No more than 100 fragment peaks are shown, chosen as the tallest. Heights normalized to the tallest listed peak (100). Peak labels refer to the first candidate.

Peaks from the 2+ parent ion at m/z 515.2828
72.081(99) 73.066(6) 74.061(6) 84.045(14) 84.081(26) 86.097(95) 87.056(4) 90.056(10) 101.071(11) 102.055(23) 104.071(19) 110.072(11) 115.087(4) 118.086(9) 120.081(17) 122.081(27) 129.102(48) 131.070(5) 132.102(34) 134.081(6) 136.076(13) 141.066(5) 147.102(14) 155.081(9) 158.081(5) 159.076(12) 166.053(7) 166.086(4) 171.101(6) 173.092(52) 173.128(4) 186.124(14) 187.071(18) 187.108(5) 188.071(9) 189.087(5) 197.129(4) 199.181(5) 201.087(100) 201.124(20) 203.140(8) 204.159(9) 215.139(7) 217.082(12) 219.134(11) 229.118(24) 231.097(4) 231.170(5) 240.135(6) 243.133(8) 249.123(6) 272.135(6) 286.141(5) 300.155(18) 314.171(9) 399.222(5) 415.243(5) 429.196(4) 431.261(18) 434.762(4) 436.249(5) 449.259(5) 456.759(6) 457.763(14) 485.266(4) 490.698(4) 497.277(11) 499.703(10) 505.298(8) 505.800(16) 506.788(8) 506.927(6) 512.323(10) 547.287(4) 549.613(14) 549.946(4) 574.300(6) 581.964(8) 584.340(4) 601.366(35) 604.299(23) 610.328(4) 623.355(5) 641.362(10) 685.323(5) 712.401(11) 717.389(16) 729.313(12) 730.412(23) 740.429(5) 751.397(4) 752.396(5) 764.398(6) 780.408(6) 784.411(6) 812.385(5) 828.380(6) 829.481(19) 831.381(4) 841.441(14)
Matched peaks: y1 (90.056); y5 (431.261); y7 (601.366); y8 (730.412); y9 (829.481); y9^2+ (415.243); b2 (201.087); b3 (300.155); b4 (429.196); b8 (784.411); b9 (841.441); y7-NH3 (584.340); y8-H2O (712.401); a2 (173.092); internal VEG (286.141); internal VEGL (399.222); Imm-V (72.081); Imm-E-H2O (84.045); Imm-K-NH3 (84.081); Imm-L/I (86.097); Imm-E (102.055)
Peptide call: AEVEGLGKGVA - confident
Modifications: none
Elemental formula: C44H76N12O16
Calculated mass: 1028.5502 Da
Intensity explained: 44%
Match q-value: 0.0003
Source protein: Plectin (PLEC, Q15149)
Location: 1168-1178
Taxon: Homo sapiens
Neutral mass: 1028.551 Da

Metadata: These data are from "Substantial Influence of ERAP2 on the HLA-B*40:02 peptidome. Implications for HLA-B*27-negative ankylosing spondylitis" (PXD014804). Sample from Homo sapiens. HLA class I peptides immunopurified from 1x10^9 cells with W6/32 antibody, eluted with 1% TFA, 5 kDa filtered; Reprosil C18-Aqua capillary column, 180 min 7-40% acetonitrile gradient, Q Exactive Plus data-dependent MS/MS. Sample details: strain: HMy2.C1R transfected with HLA-B*40:02; material: B lymphoblastoid cells; extract: HLA class I-bound peptides (W6/32 immunoaffinity, acid elution). The peptides went into the measurement without being digested by a protease. The fragments were produced by HCD.